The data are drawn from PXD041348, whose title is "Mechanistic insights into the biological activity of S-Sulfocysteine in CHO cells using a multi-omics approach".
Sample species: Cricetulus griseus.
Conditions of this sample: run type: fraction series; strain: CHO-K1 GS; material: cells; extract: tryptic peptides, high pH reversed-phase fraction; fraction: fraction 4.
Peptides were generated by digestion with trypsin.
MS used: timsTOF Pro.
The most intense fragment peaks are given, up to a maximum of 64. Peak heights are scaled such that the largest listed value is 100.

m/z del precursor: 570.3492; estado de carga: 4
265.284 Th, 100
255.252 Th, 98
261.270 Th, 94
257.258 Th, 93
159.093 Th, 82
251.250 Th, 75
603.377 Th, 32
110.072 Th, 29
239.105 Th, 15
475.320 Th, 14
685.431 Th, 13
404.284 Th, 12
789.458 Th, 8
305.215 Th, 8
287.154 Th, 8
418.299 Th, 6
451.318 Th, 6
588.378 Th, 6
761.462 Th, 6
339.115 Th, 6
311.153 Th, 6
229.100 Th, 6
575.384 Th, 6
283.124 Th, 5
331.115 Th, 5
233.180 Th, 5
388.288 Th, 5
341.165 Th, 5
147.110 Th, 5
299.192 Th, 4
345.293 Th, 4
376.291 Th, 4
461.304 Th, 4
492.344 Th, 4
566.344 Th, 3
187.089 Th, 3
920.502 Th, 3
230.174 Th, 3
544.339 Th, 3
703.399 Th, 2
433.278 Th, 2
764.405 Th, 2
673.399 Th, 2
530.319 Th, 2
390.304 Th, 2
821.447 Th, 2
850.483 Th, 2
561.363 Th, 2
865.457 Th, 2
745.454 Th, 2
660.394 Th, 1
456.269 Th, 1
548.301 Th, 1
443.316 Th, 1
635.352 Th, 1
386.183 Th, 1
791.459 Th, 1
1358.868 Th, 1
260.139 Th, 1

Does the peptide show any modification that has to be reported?
Yes, it bears a TMTpro tag on the N-terminus, a TMTpro tag on K8 and a TMTpro tag on K11.

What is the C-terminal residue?
Lysine (K).

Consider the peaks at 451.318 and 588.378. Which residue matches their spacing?
The two peaks differ by 137.060; this matches histidine (H), residue mass 137.059.

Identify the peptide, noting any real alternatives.
[+304.2071]-VAQWMIQK[+304.2071]PHK[+304.2071] 99%

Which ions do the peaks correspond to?
* 110.07 = H immonium
* 159.09 = W immonium
* 305.22 = tag ion
* 376.29 = a1
* 386.18 = internal AQW
* 404.28 = b1
* 451.32 = y1
* 475.32 = b2
* 575.38 = a3
* 588.38 = y2
* 603.38 = b3
* 685.43 = y3
* 745.45 = y7++
* 761.46 = a4
* 789.46 = b4
* 920.50 = b5
* 1358.87 = y6